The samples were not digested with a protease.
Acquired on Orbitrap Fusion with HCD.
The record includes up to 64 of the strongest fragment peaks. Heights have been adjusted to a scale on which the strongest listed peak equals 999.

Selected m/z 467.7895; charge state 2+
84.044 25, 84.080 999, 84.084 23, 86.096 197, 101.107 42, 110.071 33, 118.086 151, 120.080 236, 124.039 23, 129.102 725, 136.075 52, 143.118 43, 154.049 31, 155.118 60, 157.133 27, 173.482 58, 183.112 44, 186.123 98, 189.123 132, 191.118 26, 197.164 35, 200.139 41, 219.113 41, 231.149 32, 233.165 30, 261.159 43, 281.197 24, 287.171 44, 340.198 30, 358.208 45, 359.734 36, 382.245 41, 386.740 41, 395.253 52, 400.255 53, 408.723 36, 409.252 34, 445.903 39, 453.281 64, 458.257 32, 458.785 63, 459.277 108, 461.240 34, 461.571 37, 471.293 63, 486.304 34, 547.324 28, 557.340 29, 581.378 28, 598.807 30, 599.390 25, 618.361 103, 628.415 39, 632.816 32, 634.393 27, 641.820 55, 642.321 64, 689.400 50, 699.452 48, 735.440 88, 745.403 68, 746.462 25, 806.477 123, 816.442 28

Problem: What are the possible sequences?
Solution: KATGKLFAV - confident, 99%

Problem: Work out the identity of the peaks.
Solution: y1 at 118.086, y2 at 189.123, y6 at 634.393, y7 at 735.440, y8 at 806.477, b2 at 200.139, b4 at 358.208, b5 at 486.304, b6 at 599.390, b7 at 746.462, b8(2+) at 409.252, b2-NH3 at 183.112, b4-H2O at 340.198, b6-H2O at 581.378, a1 at 101.107, prec-H2O(2+) at 458.785, prec-NH3(2+) at 459.277, int(TGK) at 287.171, int(TGKL) at 400.255, imm. K-NH3 at 84.080, imm. L/I at 86.096, imm. F at 120.080

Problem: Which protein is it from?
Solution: Calcium/calmodulin-dependent protein kinase type 1D (CAMK1D, Q8IU85), residues 43 to 51.